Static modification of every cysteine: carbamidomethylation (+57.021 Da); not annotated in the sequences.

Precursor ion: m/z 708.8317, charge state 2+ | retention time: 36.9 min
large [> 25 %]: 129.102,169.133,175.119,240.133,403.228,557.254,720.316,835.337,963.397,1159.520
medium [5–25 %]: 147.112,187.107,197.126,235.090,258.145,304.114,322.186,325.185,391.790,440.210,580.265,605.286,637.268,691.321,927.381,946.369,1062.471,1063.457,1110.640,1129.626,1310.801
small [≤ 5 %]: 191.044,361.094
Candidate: KEPVQDDSDLDR, probability 99%
PTMs: none; Calculated monoisotopic mass: 1415.6529 Da; Precursor error: -2.8 ppm; Matched intensity: 65%; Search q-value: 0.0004; Protein: Cytoplasmic dynein 1 intermediate chain 1 (Dync1i1, O88485); Observed mass: 1415.649 Da
Fragment matches: y1 175.119, y3 403.228, y5 605.286, y6 720.316, y7 835.337, y8 963.397, y9 1062.471, y10 1159.520, y10++ 580.265, b2 258.145, y8-NH3 946.369, b2-H2O 240.133, internal PV-CO 169.133, internal PV 197.126, internal PVQ 325.185, internal PVQD 440.210

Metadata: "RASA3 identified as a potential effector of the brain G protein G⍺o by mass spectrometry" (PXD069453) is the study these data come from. Sample species: Mus musculus. Sample details: material: whole brain lysate immunoprecipitate; treatment: anti-Gαo IP, GDP; dose: 100 µM nucleotide; extract: gel plug in-gel tryptic digest. The sample was digested using trypsin. Acquired on Q Exactive Plus with HCD.